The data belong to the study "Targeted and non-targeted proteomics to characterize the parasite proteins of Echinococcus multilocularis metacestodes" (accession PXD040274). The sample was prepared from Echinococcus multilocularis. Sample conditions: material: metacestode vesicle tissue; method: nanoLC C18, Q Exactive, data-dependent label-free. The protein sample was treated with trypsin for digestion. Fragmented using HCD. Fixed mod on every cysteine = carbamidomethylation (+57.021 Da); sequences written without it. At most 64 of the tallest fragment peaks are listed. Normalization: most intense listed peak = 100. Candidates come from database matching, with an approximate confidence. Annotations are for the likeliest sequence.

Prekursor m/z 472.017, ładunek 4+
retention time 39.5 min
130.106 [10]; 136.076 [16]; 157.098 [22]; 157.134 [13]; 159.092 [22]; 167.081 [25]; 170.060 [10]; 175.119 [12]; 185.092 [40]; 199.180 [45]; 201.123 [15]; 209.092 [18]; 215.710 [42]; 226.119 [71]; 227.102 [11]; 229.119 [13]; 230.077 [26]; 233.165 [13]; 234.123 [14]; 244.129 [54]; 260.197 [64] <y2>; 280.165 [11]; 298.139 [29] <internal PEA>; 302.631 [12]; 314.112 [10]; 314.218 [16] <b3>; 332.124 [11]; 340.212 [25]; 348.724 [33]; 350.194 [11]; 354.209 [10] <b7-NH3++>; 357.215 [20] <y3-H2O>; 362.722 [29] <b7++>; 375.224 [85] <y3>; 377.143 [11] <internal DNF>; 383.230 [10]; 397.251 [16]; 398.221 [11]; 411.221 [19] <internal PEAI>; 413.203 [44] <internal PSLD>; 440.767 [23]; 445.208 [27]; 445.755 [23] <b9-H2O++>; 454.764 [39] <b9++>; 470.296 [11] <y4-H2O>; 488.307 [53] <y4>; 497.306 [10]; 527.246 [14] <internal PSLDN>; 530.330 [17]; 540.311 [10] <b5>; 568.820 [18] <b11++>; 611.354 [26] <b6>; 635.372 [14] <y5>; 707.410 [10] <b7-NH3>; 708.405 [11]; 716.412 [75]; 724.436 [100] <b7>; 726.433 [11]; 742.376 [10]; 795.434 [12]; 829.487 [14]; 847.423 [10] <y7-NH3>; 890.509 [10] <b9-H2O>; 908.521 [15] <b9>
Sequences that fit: {"KGKPEAIPSLDNFIDKL": "99%"}
Formula: C86H141N21O26; Monoisotopic mass: 1884.0357 Da; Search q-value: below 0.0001; Source protein: Elongation factor 2 (EmuJ_000865300, A0A068Y960); Taxon: Echinococcus multilocularis; Neutral mass: 1884.039 Da; Order taken from the database: K1-K3, P4-E5, P8-S9, L10-D11, K16-L17